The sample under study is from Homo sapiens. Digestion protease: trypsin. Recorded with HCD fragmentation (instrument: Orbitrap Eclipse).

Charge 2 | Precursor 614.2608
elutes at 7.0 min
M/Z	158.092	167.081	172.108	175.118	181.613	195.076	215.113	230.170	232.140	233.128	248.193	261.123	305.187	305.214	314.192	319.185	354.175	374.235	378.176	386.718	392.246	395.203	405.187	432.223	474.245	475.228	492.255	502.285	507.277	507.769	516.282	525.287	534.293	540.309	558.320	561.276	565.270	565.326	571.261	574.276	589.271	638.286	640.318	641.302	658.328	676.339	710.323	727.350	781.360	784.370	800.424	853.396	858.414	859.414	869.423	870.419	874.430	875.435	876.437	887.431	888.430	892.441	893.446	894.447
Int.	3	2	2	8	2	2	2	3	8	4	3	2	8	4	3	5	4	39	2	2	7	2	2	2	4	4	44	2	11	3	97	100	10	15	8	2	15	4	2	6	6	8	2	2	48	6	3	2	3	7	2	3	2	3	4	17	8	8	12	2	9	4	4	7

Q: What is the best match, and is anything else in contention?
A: [TMTpro]-S[Phospho]PS[Phospho]PYGR [0.99]

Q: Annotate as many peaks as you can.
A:
- 158.092: y1-NH3
- 175.118: y1
- 215.113: y2-NH3
- 232.140: y2
- 305.214: whole tag
- 378.176: y3-NH3
- 395.203: y3
- 474.245: y4-H2O
- 475.228: y4-NH3
- 492.255: y4
- 561.276: y5-H3PO4
- 565.270: precursor-H3PO4++
- 638.286: b3-H3PO4
- 658.328: y6-H3PO4

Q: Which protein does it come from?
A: Cyclin-dependent kinase 12 (CDK12, Q9NYV4), residues 323 to 329.

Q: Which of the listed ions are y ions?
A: y1, y2, y3 and y4.